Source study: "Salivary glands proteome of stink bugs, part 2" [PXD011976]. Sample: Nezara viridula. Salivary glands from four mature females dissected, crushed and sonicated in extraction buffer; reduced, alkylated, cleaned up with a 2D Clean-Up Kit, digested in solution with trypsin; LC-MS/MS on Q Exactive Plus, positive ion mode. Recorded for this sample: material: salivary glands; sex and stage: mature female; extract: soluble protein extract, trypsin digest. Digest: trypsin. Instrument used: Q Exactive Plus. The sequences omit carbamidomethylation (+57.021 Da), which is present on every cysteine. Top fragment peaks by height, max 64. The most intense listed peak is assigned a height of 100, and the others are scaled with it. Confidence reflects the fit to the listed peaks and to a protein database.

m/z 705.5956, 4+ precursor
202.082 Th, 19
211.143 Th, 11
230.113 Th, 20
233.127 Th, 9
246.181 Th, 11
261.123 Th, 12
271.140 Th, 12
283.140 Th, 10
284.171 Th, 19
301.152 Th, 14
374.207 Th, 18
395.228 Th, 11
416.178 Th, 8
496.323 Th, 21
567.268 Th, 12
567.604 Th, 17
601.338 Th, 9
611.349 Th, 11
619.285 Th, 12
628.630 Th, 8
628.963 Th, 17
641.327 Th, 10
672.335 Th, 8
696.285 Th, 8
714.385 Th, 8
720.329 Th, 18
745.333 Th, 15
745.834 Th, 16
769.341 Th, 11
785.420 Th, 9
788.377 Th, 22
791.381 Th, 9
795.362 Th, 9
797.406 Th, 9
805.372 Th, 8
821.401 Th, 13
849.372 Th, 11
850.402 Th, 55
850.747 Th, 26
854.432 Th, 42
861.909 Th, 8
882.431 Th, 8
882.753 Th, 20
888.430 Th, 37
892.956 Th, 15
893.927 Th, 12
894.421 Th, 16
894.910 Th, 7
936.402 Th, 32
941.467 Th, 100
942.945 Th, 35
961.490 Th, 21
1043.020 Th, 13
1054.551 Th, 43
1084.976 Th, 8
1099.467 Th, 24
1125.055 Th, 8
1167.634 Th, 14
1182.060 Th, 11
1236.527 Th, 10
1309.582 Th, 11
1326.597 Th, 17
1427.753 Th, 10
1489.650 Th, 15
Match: GVNSVDYYHGGDKPYLISGADDHLVK
How sure: very strong
Formula: C126H187N33O41
Theoretical neutral mass: 2818.3562 Da
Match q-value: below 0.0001
Protein: Coatomer subunit beta' (NEZAVI_LOCUS5957, A0A9P0ML86)
Residues: 187-212
Order taken from the database: G1-V2, D6-Y7, G10-K13, A20-D21, H23-L24, V25-K26
Assignments:
NS internal: 202.082
PY-CO internal: 233.127
y2: 246.181
PY internal: 261.123
b3: 271.140
VNS-H2O internal: 283.140
VNS internal: 301.152
PYL internal: 374.207
NSVD internal: 416.178
y4: 496.323
y5: 611.349
y18 3+: 641.327
y13 2+: 714.385
b14 2+: 745.333
b14 2+ iso1: 745.834
y21 3+: 788.377
y7: 797.406
y22 3+: 821.401
y23 3+: 850.402
y8: 854.432
y24 3+: 888.430
y17 2+: 892.956
y9: 941.467
y18 2+: 961.490
y19 2+: 1043.020
y10: 1054.551
y11: 1167.634
y21 2+: 1182.060
y13: 1427.753
b14: 1489.650